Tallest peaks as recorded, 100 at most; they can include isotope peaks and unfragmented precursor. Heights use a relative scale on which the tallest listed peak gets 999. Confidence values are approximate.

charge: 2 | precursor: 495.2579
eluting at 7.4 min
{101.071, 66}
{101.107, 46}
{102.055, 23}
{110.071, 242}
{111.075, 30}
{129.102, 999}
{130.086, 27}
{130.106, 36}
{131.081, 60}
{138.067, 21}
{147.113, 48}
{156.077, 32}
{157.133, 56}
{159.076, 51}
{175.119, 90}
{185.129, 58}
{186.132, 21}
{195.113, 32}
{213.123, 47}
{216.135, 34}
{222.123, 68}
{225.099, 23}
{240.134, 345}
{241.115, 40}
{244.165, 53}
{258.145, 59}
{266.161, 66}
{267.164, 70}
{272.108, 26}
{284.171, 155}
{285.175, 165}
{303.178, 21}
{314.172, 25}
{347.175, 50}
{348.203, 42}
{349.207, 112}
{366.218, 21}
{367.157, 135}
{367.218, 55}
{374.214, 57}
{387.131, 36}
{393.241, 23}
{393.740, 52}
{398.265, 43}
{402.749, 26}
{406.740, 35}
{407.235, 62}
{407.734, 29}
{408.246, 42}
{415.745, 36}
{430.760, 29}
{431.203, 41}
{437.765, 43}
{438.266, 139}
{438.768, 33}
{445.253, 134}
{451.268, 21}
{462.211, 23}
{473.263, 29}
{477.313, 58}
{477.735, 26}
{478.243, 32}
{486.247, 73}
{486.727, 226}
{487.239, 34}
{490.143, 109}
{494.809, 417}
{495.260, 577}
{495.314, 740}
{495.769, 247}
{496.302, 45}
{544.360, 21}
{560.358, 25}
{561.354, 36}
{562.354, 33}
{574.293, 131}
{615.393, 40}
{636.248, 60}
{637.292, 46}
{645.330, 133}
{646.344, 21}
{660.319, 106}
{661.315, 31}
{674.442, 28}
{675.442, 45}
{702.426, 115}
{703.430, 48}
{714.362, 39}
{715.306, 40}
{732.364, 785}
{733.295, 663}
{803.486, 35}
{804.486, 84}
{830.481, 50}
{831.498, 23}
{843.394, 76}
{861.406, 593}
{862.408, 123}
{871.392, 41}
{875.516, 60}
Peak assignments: a1 101.107, immonium E 102.055, y1 175.119, b2-H2O 240.134, b2-NH3 241.115, b2 258.145, y3 303.178, y4 374.214, y9²⁺ 431.203, y5 445.253, precursor-H2O²⁺ 486.247, y6 574.293, y7 645.330, y8 732.364, y9-H2O 843.394, y9 861.406, y9 13C 862.408
Peptide: KESAEAAGAR - 99%
Chemical formula: C39H68N14O16 | Explained intensity: 26% | Cleavages seen: 8 of 9 | Protein: Cell shape-determining protein MreB (mreB, B2UP08) | Position in protein: 123-132 | Cleavage: one end was not made by the enzyme | Order taken from the database: G8-A9

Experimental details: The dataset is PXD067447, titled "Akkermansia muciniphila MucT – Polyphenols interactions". Species: Akkermansia muciniphila ATCC BAA-835. Recorded for this sample: strain: MucT (ATCC BAA-835); material: cells; medium: basal medium; treatment: vehicle control; time: 12 h. The enzyme used for digestion was trypsin. Fragment spectra were generated by HCD and measured on Orbitrap Exploris 480.